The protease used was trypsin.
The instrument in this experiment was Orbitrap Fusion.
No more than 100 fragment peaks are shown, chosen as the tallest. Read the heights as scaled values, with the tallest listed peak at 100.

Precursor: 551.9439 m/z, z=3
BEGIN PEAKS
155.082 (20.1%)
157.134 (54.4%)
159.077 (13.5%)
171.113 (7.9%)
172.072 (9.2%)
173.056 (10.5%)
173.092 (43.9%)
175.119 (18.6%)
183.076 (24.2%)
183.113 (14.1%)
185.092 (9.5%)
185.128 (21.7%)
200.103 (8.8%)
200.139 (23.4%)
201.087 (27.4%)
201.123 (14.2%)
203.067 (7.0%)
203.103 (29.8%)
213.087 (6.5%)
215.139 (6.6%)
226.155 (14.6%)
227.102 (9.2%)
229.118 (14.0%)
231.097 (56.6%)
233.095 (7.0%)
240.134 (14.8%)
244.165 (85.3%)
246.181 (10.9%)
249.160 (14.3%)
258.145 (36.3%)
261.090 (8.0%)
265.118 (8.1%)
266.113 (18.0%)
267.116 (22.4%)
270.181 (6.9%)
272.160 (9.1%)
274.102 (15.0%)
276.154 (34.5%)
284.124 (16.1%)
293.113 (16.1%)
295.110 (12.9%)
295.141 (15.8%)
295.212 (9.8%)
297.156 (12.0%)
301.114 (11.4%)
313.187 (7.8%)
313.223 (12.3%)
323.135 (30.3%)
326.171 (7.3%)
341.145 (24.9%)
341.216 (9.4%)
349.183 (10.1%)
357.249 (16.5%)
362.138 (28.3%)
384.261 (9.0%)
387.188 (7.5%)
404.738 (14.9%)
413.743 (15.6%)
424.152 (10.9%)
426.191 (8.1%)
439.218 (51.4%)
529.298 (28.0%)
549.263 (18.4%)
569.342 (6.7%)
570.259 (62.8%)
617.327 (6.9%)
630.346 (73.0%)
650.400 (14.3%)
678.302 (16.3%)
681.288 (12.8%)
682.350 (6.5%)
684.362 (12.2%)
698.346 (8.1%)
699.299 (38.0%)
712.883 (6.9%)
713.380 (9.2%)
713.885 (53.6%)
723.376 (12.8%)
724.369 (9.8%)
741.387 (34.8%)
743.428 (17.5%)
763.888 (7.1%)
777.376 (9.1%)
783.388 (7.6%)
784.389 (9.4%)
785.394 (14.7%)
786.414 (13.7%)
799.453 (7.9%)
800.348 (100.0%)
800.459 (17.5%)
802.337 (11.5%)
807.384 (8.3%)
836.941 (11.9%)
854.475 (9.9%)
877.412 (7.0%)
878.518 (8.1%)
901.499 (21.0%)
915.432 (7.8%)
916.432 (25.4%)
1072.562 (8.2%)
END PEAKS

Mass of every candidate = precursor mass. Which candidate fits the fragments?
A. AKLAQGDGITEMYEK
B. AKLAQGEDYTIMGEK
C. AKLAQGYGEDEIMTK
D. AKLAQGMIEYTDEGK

A

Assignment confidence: confident
What each peak is: y2 (276.154) | y3 (439.218) | y4 (570.259) | y5 (699.299) | y6 (800.348) | b2 (200.139) | b3 (313.223) | b4 (384.261) | b6 (569.342) | b7 (684.362) | b8 (741.387) | b9 (854.475) | y2-H2O (258.145) | y5-H2O (681.288) | y5-H2O^2 (341.145) | b2-NH3 (183.113) | b3-H2O (295.212) | b8-H2O (723.376) | b8-NH3 (724.369) | internal GIT (272.160) | internal QGD (301.114) | internal LAQ (313.187) | internal TEM (362.138) | internal DGIT (387.188) | internal EMY (424.152)